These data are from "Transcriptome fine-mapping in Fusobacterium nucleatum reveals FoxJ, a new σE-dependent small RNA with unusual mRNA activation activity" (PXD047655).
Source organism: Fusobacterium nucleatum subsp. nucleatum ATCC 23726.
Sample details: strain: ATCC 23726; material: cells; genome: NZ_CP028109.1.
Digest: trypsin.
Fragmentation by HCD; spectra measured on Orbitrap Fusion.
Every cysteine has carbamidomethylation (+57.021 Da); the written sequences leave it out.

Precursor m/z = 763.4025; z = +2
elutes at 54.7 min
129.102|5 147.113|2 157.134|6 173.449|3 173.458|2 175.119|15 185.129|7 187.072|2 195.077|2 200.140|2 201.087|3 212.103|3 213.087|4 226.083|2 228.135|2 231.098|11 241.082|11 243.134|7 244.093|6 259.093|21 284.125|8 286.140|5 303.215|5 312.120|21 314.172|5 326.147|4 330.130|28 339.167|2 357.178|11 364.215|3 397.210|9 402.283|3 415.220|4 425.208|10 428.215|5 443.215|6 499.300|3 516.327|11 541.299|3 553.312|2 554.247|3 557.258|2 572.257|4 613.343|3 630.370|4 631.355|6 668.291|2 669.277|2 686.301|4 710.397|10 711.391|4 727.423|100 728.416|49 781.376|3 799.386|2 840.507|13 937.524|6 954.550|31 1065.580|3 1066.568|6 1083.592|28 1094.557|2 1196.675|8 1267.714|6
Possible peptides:
* EEAIENIPNNVKR, 0.50
* EEALENIPNNVKR, 0.50
Neutral mass: 1524.790 Da
Assigned peaks (first sequence):
175.119  y1
303.215  y2
402.283  y3
516.327  y4
630.370  y5
727.423  y6
364.215  y6²⁺
840.507  y7
954.550  y8
1083.592  y9
1196.675  y10
1267.714  y11
259.093  b2
330.130  b3
443.215  b4
572.257  b5
686.301  b6
799.386  b7
499.300  y4-NH3
613.343  y5-NH3
710.397  y6-NH3
937.524  y8-NH3
1065.580  y9-H2O
1066.568  y9-NH3
241.082  b2-H2O
312.120  b3-H2O
425.208  b4-H2O
554.247  b5-H2O
668.291  b6-H2O
669.277  b6-NH3
781.376  b7-H2O
231.098  a2
415.220  a4
157.134  AI-CO internal
185.129  AI internal
200.140  NI-CO internal
201.087  EA internal
212.103  PN internal
226.083  EN-H2O internal
228.135  NI internal
243.134  IE internal
244.093  EN internal
314.172  EAI internal
326.147  PNN internal
339.167  IEN-H2O internal
357.178  IEN internal
428.215  AIEN internal
553.312  PNNVK internal